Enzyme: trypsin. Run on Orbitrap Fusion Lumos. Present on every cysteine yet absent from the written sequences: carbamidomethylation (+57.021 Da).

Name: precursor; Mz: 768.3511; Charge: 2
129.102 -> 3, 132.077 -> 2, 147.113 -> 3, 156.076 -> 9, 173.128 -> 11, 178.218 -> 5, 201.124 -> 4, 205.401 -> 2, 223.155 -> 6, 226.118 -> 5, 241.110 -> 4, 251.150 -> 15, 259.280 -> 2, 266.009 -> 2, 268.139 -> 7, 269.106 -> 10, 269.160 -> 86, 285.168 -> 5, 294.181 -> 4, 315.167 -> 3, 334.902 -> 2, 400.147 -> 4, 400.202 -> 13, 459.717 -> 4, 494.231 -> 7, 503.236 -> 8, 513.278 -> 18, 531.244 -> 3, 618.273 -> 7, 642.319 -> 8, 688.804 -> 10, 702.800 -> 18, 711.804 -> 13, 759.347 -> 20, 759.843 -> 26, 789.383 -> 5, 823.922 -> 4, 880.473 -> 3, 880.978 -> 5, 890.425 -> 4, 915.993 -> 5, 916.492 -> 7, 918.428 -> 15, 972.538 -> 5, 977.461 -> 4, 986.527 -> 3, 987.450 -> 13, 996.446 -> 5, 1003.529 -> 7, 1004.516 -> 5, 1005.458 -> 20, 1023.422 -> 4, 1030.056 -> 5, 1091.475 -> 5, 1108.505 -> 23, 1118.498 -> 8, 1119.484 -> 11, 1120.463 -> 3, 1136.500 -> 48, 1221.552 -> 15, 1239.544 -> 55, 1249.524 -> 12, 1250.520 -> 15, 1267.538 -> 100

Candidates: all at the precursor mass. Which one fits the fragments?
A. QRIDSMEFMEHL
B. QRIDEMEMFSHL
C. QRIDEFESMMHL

Candidate C, QRIDEFESMMHL. Count of matched b and y ions: 6 for A, 7 for B and 16 for C.

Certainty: very high, 99%
What each peak is:
- internal-MH-CO, 241.110
- y2-H2O, 251.150
- b2-NH3, 268.139
- internal-MH, 269.106
- y2, 269.160
- b2, 285.168
- internal-MMH, 400.147
- y3, 400.202
- b7 2+, 459.717
- b8-H2O 2+, 494.231
- b8 2+, 503.236
- b4, 513.278
- y4, 531.244
- y5, 618.273
- b5, 642.319
- b11 2+, 702.800
- parent-H2O 2+, 759.347
- parent-NH3 2+, 759.843
- b6, 789.383
- b7, 918.428
- a8, 977.461
- b8-H2O, 987.450
- b8, 1005.458
- y8, 1023.422
- a9, 1108.505
- b9-H2O, 1118.498
- b9-NH3, 1119.484
- b9, 1136.500
- a10, 1239.544
- b10-H2O, 1249.524
- b10-NH3, 1250.520
- b10, 1267.538